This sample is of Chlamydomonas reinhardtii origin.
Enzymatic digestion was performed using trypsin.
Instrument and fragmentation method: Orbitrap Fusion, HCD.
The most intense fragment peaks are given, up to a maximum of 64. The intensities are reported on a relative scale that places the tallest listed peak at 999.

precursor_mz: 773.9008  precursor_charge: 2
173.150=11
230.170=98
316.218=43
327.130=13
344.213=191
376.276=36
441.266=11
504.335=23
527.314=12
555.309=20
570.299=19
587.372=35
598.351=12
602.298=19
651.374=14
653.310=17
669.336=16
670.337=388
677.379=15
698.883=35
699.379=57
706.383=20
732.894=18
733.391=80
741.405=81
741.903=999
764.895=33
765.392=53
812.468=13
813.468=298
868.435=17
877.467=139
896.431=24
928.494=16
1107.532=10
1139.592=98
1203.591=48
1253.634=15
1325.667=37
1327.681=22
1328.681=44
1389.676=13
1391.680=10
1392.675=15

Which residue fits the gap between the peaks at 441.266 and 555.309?
The residue mass of asparagine (N) is 114.043, which matches the gap of 114.043.

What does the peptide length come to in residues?
9 residues long.

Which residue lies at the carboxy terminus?
Lysine (K).

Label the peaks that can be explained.
- y(1) +K(+229.16), 376.276
- y(2) +Q, 504.335
- y(3) +M(+15.99), 651.374
- y(5) +PE, 877.467
- y(8) +PND, 1203.591
- y(8) 2+, 602.298
- b(1) +(+229.16)-N, 344.213
- b(2) +P, 441.266
- b(3) +N, 555.309
- b(4) +D, 670.337
- b(6) +PE, 896.431
- y(3)-CH4SO, 587.372
- y(5)-CH4SO, 813.468
- y(6)-CH4SO, 928.494
- y(8)-CH4SO, 1139.592
- y(8)-CH4SO 2+, 570.299
- b(4)-NH3, 653.310
- b(8)-CH4SO, 1107.532
- a(1), 316.218
- a(3), 527.314
- a(6), 868.435
- p-CH4SO 2+, 741.903
- p-H2O 2+, 764.895
- p-NH3 2+, 765.392
- internal PND, 327.130
- tag ion, 230.170

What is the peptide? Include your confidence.
(+229.16)-NPNDPEM(+15.99)QK(+229.16) [very strong]